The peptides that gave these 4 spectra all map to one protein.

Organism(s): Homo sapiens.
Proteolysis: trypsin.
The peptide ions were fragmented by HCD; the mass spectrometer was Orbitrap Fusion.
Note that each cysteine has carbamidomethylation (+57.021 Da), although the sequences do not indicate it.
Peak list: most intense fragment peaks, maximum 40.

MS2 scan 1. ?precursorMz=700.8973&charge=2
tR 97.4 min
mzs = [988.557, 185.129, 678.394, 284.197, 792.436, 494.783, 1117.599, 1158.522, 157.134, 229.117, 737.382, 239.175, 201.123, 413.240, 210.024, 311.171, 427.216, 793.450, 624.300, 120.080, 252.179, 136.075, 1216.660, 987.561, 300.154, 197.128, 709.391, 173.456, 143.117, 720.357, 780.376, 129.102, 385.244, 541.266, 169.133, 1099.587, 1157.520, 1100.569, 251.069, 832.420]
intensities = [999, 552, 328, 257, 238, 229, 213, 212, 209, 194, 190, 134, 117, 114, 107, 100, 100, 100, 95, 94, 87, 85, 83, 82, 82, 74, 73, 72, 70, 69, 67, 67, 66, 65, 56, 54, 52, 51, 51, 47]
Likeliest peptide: IAVEPVNPSELPK(+8.01)
Confidence in the match: 99%
Interpreted peaks: 157.134 = a2 | 169.133 = PV-CO internal | 185.129 = b2 | 197.128 = PV internal | 201.123 = VE-CO internal | 229.117 = VE internal | 252.179 = y2 | 284.197 = b3 | 300.154 = AVE internal | 311.171 = PVN internal | 385.244 = a4 | 413.240 = b4 | 427.216 = PSEL internal | 494.783 = y9(2+) | 624.300 = PVNPSE internal | 678.394 = y6 | 792.436 = y7 | 988.557 = y9 | 1099.587 = y10-H2O | 1100.569 = y10-NH3 | 1117.599 = y10 | 1216.660 = y11

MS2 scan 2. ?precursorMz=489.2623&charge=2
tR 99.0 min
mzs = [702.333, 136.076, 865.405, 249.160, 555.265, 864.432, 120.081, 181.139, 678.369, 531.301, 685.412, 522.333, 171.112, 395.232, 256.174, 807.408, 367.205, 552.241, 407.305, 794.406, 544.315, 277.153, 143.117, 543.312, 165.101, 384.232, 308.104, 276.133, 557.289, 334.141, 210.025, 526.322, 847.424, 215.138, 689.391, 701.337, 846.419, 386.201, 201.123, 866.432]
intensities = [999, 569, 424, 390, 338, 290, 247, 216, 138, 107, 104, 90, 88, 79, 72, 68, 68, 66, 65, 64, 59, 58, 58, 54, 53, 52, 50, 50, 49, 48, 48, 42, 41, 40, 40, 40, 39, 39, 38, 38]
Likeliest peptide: LGEFFQTK(+8.01)
Confidence in the match: 99%
Interpreted peaks: 120.081 = imm. F | 143.117 = a2 | 171.112 = b2 | 256.174 = y2 | 334.141 = GEF internal | 367.205 = y3-NH3 | 384.232 = y3 | 531.301 = y4 | 552.241 = EFFQ internal | 678.369 = y5 | 807.408 = y6 | 846.419 = y7-H2O | 847.424 = y7-H2O+i | 864.432 = y7

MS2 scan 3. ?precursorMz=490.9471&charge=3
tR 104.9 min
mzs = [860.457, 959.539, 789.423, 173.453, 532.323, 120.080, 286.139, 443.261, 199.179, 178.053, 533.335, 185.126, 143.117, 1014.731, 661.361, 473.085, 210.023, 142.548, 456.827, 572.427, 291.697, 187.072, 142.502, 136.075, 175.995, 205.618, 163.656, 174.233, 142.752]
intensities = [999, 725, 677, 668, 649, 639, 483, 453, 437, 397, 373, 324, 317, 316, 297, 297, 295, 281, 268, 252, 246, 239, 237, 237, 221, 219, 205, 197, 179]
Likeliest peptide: ILDAVVAQEPLHR(+10.01)
Confidence in the match: 99%
Interpreted peaks: 185.126 = y1 | 199.179 = a2 | 286.139 = DAV internal | 532.323 = y4 | 661.361 = y5 | 789.423 = y6 | 860.457 = y7 | 959.539 = y8

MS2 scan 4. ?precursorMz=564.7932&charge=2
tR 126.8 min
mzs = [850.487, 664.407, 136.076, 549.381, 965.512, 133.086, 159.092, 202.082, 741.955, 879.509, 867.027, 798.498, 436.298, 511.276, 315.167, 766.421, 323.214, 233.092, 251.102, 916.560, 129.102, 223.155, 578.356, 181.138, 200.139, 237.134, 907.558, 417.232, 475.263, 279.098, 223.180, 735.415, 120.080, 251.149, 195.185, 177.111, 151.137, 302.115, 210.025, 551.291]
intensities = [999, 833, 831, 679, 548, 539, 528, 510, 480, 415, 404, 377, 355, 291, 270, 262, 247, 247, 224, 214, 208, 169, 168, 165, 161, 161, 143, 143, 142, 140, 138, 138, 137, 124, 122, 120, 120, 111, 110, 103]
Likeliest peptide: YDWDLLAAR(+6.02)
Confidence in the match: 99%
Interpreted peaks: 136.076 = imm. Y | 159.092 = imm. W | 181.138 = y1 | 251.102 = a2 | 279.098 = b2 | 302.115 = DW internal | 323.214 = y3 | 417.232 = y7-NH3(2+) | 436.298 = y4 | 549.381 = y5 | 664.407 = y6 | 850.487 = y7 | 965.512 = y8

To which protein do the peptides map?
116 kDa U5 small nuclear ribonucleoprotein component (EFTUD2, Q15029).

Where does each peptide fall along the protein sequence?
IAVEPVNPSELPK (590-602), LGEFFQTK (714-721), YDWDLLAAR (722-730), ILDAVVAQEPLHR (791-803).

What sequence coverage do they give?
4% coverage, from 43 of 972 residues.